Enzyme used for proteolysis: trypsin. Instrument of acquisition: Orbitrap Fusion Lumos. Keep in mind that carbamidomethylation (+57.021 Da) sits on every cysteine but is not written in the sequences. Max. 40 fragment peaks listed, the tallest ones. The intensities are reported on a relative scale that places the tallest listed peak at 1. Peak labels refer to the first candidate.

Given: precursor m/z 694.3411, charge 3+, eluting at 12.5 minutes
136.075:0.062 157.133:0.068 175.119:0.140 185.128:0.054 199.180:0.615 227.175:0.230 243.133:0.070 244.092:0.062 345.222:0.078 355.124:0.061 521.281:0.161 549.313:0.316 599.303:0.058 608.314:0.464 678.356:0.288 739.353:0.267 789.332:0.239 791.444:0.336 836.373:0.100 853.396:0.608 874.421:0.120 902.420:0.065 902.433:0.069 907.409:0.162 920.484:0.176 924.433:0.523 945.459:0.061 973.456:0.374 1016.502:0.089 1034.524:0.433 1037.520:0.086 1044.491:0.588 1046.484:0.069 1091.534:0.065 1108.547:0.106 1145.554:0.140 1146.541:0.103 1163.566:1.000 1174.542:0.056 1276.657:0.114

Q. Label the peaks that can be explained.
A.
y1 175.12
y4 521.28
y5 608.31
y6 739.35
y7 853.40
y8 924.43
y9 1037.52
y10 1108.55
b6 789.33
b7 902.42
b8 973.46
b9 1044.49
y7-NH3 836.37
y8-NH3 907.41
y10-NH3 1091.53
a7 874.42
a8 945.46
a9 1016.50
int. LA-CO 157.13
int. LA 185.13
Y immonium 136.08

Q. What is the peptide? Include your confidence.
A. YLHTNCLAALANMSAQFR - 99%

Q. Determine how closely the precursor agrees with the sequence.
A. A theoretical m/z of 694.3400 puts the error at +1.5 ppm.

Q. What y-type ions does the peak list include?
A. y1, y4, y5, y6, y7, y8, y9 and y10.

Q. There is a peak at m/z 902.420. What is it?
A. The signal at m/z 902.420 is annotated b7: the first 7 residues (YLHTNCL), charge 1+.